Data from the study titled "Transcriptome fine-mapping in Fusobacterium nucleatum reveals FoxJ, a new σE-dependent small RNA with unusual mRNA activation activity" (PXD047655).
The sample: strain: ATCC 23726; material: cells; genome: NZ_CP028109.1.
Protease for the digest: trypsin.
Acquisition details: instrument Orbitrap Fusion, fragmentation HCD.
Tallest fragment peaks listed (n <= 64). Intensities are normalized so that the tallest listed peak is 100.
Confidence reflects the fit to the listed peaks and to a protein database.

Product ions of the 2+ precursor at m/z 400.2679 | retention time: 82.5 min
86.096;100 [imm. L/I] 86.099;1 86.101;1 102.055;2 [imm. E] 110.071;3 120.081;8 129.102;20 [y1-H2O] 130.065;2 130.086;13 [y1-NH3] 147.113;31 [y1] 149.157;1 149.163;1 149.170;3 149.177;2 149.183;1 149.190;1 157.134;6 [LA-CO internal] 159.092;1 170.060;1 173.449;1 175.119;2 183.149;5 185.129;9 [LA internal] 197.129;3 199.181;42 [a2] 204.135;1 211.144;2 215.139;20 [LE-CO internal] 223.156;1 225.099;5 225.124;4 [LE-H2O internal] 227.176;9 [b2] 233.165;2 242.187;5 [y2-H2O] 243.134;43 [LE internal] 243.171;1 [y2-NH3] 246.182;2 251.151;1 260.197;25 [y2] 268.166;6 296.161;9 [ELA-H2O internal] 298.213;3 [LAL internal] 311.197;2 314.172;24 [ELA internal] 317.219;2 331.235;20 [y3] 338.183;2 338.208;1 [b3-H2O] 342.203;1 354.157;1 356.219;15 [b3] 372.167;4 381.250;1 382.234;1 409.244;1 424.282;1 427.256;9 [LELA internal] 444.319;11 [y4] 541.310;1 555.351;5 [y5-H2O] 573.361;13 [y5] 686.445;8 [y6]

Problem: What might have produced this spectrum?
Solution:
  LLELALK (highly likely)
  LLELAIK (less likely)

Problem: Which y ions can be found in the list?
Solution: y1, y2, y3, y4, y5 and y6.

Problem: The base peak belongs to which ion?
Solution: That's imm. L/I at m/z 86.096, in other words the immonium ion of leucine or isoleucine.

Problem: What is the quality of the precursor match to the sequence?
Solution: Against the calculated m/z of 400.2680, the error is -0.3 ppm.

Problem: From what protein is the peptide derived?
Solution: tRNA dimethylallyltransferase (miaA, Q8R5Z6), residues 134 to 140.